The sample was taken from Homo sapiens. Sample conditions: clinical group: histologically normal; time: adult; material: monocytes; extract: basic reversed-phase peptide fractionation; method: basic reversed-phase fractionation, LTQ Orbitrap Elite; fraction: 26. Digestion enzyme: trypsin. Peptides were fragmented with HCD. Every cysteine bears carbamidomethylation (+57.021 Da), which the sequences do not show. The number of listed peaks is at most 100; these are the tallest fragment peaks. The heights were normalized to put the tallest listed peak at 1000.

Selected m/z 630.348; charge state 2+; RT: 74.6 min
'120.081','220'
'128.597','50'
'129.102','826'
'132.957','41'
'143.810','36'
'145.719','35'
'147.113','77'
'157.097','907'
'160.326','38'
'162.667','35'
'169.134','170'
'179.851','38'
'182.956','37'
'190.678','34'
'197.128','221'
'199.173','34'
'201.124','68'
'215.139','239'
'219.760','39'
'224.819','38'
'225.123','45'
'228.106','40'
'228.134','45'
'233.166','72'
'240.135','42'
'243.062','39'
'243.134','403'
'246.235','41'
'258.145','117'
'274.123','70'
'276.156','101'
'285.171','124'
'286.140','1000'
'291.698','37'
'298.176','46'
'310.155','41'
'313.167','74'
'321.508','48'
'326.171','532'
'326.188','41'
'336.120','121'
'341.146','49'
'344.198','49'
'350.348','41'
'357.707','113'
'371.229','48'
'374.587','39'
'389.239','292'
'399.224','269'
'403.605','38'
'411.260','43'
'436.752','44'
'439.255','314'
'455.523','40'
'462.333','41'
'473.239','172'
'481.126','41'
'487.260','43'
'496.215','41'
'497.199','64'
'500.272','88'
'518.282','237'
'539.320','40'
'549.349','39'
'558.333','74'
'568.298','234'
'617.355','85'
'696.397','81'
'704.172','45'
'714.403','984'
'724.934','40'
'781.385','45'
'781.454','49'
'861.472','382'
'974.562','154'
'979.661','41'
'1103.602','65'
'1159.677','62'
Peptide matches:
1) [+43.0058]-LELFPVELEK, confident, 99%
Elemental formula: C59H94N12O18
Matched intensity: 78%
Backbone bonds with an ion: 9 of 9
Observed mass: 1258.681 Da
Labelled peaks:
m/z 120.081: immonium F
m/z 129.102: a1
m/z 147.113: y1
m/z 157.097: b1
m/z 169.134: PV-CO internal
m/z 197.128: PV internal
m/z 215.139: EL-CO internal
m/z 225.123: EL-H2O internal
m/z 243.134: EL internal
m/z 258.145: a2
m/z 276.156: y2
m/z 286.140: b2
m/z 326.171: PVE internal
m/z 344.198: FPV internal
m/z 357.707: y6++
m/z 371.229: a3
m/z 389.239: y3
m/z 399.224: b3
m/z 439.255: PVEL internal
m/z 473.239: FPVE internal
m/z 500.272: y4-H2O
m/z 518.282: y4
m/z 568.298: PVELE internal
m/z 617.355: y5
m/z 696.397: y6-H2O
m/z 714.403: y6
m/z 861.472: y7
m/z 974.562: y8
m/z 1103.602: y9